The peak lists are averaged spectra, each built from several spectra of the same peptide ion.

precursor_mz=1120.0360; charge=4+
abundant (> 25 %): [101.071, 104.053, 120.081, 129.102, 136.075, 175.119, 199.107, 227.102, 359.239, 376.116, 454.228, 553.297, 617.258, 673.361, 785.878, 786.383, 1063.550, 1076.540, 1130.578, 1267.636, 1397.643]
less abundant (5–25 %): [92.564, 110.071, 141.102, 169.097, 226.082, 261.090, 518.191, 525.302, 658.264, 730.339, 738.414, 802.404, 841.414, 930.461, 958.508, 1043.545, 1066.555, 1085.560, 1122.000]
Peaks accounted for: [(101.07, "immonium Q"), (104.05, "immonium M"), (110.07, "immonium H"), (136.08, "immonium Y"), (175.12, "y1"), (199.11, "internal PE-CO"), (227.10, "internal PE"), (261.09, "internal ME"), (359.24, "y3"), (376.12, "internal MED"), (454.23, "internal PELN"), (518.19, "b5"), (553.30, "internal PELNV"), (617.26, "b6"), (673.36, "y6"), (730.34, "b7"), (785.88, "b14++"), (786.38, "b14++ isotope"), (802.40, "y7"), (841.41, "b8-NH3"), (930.46, "y8"), (1043.55, "y9"), (1085.56, "b10"), (1130.58, "y10"), (1267.64, "y11"), (1397.64, "y24++")]
Sequence: AAMEDVLKVQDQNQIPELNVYQCGTYQMHSLQEAQDIAR (prob. 90%)
Elemental formula: C190H302N54O65S3 | Theoretical neutral mass: 4476.1148 Da | Share of listed intensity explained: 69% | Backbone bonds with an ion: 14 of 38 | Species: Escherichia coli

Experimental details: The sample was taken from Escherichia coli. Acquired with HCD fragmentation.